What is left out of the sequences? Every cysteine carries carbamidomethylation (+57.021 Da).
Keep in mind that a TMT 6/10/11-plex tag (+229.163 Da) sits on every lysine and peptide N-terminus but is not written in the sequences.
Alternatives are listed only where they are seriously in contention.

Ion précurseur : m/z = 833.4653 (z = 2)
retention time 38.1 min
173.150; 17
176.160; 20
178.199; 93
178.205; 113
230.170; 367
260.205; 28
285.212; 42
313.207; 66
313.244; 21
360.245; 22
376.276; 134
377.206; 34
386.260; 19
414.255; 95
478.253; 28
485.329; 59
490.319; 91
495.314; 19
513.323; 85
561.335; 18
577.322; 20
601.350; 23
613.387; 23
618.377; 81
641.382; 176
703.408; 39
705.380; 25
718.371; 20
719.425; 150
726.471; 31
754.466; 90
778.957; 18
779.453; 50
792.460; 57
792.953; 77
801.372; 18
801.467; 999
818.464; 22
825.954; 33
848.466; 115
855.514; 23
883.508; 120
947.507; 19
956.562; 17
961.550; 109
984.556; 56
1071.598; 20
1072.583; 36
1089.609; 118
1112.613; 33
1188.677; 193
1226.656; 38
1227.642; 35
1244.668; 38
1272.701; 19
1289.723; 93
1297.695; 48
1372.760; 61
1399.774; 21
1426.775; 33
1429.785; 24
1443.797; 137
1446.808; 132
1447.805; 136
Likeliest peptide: M[Oxidation]TVQLETQNK
Probability correct: 99%
Modified residues: oxidation on M1; Molecular formula: C65[13C]8H126N16[15N]2O23S; Cleavages seen: 9 of 9; Protein: Biliverdin reductase A (Blvra, Q9CY64); Species: Mus musculus; Order not fixed by the main ion series: none
Identified fragments:
cleaved tag: 230.17
y1: 376.28
b1: 377.21
b2-CH4SO: 414.26
b2: 478.25
y2: 490.32
b3-CH4SO: 513.32
b3: 577.32
y3-NH3: 601.35
y3: 618.38
b4-CH4SO: 641.38
b4: 705.38
y4: 719.43
b5-CH4SO: 754.47
precursor-CH4SO²⁺: 801.47
b5: 818.46
y5: 848.47
b6-CH4SO: 883.51
b6: 947.51
y6: 961.55
b7-CH4SO: 984.56
y7-H2O: 1071.60
y7-NH3: 1072.58
y7: 1089.61
b8-CH4SO: 1112.61
y8: 1188.68
b9-CH4SO: 1226.66
y9-NH3: 1272.70
y9: 1289.72

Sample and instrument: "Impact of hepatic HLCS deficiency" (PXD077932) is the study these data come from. The sample material stems from Mus musculus. Experimental condition: run type: fraction series; material: liver; genotype: Hlcs floxed; time: 24 h fasted; tmt mix: eGFP-injected control and iCre-injected Hlcs liver knockout; fraction: 13. Protease: trypsin. Instrument: Orbitrap Fusion Lumos, HCD.